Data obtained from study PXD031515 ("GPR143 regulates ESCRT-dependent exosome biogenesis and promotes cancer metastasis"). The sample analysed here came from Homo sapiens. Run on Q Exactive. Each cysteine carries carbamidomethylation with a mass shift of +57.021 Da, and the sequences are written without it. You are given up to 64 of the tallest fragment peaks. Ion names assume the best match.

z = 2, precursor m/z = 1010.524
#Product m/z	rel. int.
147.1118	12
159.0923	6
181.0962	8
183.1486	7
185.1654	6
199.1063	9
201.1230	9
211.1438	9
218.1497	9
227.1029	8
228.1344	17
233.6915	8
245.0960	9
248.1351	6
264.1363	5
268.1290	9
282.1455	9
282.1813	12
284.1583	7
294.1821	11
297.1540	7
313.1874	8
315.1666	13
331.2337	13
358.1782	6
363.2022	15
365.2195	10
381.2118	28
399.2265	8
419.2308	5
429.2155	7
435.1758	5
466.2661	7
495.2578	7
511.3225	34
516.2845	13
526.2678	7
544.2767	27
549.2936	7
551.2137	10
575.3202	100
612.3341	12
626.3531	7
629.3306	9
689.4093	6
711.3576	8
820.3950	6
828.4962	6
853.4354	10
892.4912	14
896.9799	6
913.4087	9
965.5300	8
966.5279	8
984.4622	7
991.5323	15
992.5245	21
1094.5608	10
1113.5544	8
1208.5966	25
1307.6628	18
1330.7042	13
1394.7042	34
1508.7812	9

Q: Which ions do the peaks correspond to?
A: 147.11 is y1 +K, 218.15 is y2 +A, 331.23 is y3 +L, 575.32 is y5 +PM[Oxidation], 892.49 is y8 +GFI, 1094.56 is y10 +SD, 1208.60 is y11 +N, 1307.66 is y12 +V, 1394.70 is y13 +S, 853.44 is y16++ +PTL, 896.98 is y17++ +S, 228.13 is b2 +LN, 315.17 is b3 +S, 626.35 is b6 +PTL, 201.12 is y2-NH3, 511.32 is y5-CH4SO, 828.50 is y8-CH4SO, 1330.70 is y13-CH4SO, 297.15 is b3-H2O, 495.26 is b5-H2O, 358.18 is IPM[Oxidation] internal, 399.23 is SPTL internal, 429.22 is PM[Oxidation]LA internal, 612.33 is PTLSVN internal

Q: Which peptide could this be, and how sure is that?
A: LNSPTLSVNSDGFIPM[Oxidation]LAK, 0.99